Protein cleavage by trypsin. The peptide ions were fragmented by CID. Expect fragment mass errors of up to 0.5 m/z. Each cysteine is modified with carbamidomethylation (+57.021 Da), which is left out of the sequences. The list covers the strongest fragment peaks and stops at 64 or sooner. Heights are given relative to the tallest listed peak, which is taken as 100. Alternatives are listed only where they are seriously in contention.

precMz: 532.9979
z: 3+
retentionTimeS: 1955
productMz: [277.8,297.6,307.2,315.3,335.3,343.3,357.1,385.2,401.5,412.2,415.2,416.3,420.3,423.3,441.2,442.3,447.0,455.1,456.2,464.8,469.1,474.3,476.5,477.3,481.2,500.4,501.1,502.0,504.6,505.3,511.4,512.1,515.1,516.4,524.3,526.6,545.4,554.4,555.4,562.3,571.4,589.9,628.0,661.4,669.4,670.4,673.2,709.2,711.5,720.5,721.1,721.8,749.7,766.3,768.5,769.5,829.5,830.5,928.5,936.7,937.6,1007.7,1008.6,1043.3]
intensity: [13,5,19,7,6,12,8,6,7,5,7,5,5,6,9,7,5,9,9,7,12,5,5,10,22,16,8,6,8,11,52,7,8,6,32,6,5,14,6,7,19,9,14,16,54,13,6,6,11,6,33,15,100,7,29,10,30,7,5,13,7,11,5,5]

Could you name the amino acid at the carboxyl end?
Lysine, K.

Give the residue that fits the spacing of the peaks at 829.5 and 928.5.
Delta = 99.0; match: valine (V) (residue mass 99.1).

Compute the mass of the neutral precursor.
Using (m/z − 1.00728) × 3, the mass is 1595.972 Da.

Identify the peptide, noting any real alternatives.
VGGEIK[Label:13C(6)]APAVDIK[Label:13C(6)]GPK[Label:13C(6)]
Certainty: 99%
Could also be: none close

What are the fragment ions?
y5++ 277.8 | y3 307.2 | y6++ 335.3 | b4 343.3 | b9++ 415.2 | y8++ 420.3 | b10++ 464.8 | y9++ 469.1 | y14+++ 481.2 | y15+++ 500.4 | y10++ 504.6 | y5 554.4 | y5 13C 555.4 | y11++ 571.4 | y12++ 628.0 | b7 661.4 | y6 669.4 | y6 13C 670.4 | y14++ 721.1 | y15++ 749.7 | y7 768.5 | y7 13C 769.5 | b9 829.5 | b9 13C 830.5 | b10 928.5 | y9 936.7 | y9 13C 937.6 | y10 1007.7 | y10 13C 1008.6

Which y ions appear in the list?
y3, y5, y6, y7, y8, y9, y10, y11, y12, y14 and y15.

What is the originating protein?
AHNAK nucleoprotein (Ahnak, E9Q616), residues 1597 to 1612.

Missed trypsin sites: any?
Count: 0.

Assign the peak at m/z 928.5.
Assignment for m/z 928.5: b10, i.e. the first 10 residues (VGGEIKAPAV), charge 1+.